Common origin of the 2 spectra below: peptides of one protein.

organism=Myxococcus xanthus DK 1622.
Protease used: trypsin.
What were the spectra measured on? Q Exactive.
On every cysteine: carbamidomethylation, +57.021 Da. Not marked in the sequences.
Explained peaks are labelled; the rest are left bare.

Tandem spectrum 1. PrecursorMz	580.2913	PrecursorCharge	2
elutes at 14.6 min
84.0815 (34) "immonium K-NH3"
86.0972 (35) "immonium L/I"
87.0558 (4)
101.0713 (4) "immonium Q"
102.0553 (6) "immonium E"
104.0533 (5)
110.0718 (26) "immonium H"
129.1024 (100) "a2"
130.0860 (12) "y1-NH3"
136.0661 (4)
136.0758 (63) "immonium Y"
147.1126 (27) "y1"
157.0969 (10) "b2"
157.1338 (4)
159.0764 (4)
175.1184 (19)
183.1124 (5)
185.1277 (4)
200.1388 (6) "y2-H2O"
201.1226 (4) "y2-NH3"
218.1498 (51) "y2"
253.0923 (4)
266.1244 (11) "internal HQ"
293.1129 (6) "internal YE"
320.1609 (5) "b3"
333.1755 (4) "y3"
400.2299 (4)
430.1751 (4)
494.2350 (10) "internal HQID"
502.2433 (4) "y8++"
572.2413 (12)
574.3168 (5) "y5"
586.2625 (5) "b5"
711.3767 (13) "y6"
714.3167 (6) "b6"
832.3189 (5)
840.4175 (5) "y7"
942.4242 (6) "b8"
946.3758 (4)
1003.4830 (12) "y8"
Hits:
- GVYEHQIDAK [0.99]

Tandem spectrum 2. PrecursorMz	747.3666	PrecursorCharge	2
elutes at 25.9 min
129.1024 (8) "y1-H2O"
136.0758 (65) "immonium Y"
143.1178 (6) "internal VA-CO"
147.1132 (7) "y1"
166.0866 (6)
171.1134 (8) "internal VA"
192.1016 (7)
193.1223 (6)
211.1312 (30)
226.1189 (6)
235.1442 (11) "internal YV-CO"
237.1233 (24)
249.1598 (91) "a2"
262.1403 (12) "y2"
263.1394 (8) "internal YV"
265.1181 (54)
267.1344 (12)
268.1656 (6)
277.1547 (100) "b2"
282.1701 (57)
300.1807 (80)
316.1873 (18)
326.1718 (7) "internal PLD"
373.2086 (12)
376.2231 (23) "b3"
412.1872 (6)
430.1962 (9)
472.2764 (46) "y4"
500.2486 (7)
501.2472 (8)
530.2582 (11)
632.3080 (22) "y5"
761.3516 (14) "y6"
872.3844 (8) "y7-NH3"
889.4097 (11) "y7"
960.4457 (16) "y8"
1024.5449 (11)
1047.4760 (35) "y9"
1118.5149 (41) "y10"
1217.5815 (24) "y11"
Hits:
- LYVASAQECPLDK [0.99]

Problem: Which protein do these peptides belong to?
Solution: Transcriptional regulator MraZ (mraZ, Q1D0S0).

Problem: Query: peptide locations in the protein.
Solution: GVYEHQIDAK (4-13), LYVASAQECPLDK (75-87).

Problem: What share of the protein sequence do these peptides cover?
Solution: Coverage by residue: 23 of 150 (15%).